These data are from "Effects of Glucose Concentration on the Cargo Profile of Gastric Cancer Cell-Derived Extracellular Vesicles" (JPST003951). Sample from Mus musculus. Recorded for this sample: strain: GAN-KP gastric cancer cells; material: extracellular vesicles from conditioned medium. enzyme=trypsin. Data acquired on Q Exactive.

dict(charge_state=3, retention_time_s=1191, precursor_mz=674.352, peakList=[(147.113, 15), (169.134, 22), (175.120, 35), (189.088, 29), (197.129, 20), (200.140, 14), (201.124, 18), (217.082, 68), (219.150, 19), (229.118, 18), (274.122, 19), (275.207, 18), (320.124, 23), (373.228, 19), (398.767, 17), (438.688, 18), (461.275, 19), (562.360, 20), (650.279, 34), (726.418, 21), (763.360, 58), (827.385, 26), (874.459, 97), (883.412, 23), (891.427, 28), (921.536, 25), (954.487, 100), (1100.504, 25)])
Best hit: IC[Carbamidomethyl]EVRPC[Carbamidomethyl]GQPVYSSLKK
How sure: 90%
Matched intensity: 40%
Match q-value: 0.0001
Source protein: CCN family member 1 (Ccn1, P18406)
Protein positions: 264-280
Protein's organism: Mus musculus
Measured neutral mass: 2020.034 Da
Fragment annotation: y1+ +K 147.113 | y2+ +K 275.207 | y5+ +SSL 562.360 | y8+ +PVY 921.536 | y8++ 461.275 | y15++ 874.459 | y16++ +C[Carbamidomethyl] 954.487 | b2+ +IC[Carbamidomethyl] 274.122 | b9+ 1100.504